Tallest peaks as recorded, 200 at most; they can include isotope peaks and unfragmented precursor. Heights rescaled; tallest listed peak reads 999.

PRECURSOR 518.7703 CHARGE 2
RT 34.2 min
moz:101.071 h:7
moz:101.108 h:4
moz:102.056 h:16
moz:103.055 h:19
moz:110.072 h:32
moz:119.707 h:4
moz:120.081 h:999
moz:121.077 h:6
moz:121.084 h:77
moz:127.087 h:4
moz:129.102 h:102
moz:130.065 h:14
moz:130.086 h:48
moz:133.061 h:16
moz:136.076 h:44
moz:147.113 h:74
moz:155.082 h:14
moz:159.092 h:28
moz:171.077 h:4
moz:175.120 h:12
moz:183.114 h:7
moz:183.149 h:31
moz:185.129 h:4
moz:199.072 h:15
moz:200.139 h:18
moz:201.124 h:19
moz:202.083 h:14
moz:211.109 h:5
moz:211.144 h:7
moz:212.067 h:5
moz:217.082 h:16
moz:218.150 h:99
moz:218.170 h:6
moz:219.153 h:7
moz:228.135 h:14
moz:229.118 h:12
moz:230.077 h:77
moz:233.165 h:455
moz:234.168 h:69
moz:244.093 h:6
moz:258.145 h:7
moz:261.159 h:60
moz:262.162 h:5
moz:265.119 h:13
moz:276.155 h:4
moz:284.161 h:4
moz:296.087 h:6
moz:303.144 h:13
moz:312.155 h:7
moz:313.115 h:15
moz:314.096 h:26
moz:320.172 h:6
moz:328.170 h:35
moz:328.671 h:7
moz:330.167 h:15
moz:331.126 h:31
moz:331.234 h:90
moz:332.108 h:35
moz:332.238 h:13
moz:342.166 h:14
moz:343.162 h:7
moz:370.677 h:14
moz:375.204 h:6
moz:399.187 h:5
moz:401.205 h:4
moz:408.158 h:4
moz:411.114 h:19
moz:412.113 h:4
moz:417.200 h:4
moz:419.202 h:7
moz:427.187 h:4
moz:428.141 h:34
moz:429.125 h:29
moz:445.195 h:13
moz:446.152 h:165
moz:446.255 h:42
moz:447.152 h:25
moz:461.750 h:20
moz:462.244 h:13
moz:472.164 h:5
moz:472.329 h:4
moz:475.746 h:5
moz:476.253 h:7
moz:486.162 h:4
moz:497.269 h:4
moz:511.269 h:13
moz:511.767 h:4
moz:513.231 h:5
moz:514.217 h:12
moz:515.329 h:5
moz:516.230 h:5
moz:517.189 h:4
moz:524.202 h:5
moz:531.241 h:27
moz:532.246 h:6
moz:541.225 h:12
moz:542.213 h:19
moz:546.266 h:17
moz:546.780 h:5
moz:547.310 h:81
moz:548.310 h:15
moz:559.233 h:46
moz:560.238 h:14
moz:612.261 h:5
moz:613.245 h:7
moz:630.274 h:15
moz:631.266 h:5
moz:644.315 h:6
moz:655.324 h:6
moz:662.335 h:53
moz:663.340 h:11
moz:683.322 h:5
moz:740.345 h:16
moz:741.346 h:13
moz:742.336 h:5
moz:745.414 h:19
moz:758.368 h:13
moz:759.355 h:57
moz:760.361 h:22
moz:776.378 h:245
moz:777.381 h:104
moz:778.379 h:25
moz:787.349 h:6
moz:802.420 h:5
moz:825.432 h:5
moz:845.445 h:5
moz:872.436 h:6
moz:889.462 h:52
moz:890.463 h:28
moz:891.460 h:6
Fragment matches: 147.113 y1 +K, 218.150 y2 +A, 331.234 y3 +I, 547.310 y5 +TD, 662.335 y6 +D, 776.378 y7 +N, 889.462 y8 +L, 261.159 b2 +FL, 375.204 b3 +N, 129.102 y1-18, 130.086 y1-17, 200.139 y2-18, 201.124 y2-17, 758.368 y7-18, 759.355 y7-17, 872.436 y8-17, 233.165 a2, 185.129 internal IA, 199.072 internal DT-18, 202.083 internal ND-28, 217.082 internal DT, 228.135 internal LN, 229.118 internal DI, 230.077 internal ND, 312.155 internal TDI-18, 313.115 internal NDT-18, 314.096 internal DTD-18, 330.167 internal TDI, 331.126 internal NDT, 332.108 internal DTD, 343.162 internal LND, 401.205 internal TDIA, 445.195 internal DTDI, 446.152 internal NDTD, 101.108 K immonium, 120.081 F immonium, 121.084 F immonium isotope, 219.153 y2 isotope, 234.168 a2 isotope, 262.162 b2 isotope, 332.238 y3 isotope, 447.152 internal NDTD isotope, 548.310 y5 isotope, 663.340 y6 isotope, 760.361 y7-17 isotope, 777.381 y7 isotope, 778.379 y7 2nd isotope, 890.463 y8 isotope, 891.460 y8 2nd isotope
Best candidate: FLNDTDIAK (99%)
Modified residues: none
Molecular formula: C46H73N11O16
Protein match: Flotillin-1 (Flo1, O61491)
Taxon: Drosophila melanogaster
Measured neutral mass: 1035.526 Da
Order not fixed by the main ion series: T5-D6

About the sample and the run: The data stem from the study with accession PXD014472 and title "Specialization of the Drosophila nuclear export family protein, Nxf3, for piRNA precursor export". The specimen is from Drosophila melanogaster. Experimental condition: strain: w1118; material: ovary; genotype: wild type (control); time: 3-5 days old; treatment: Nxf3 immunoprecipitation; extract: anti-Nxf3 immunoprecipitate, on-bead trypsin digest. Protein cleavage by trypsin. Instrument and fragmentation method: Q Exactive HF, HCD.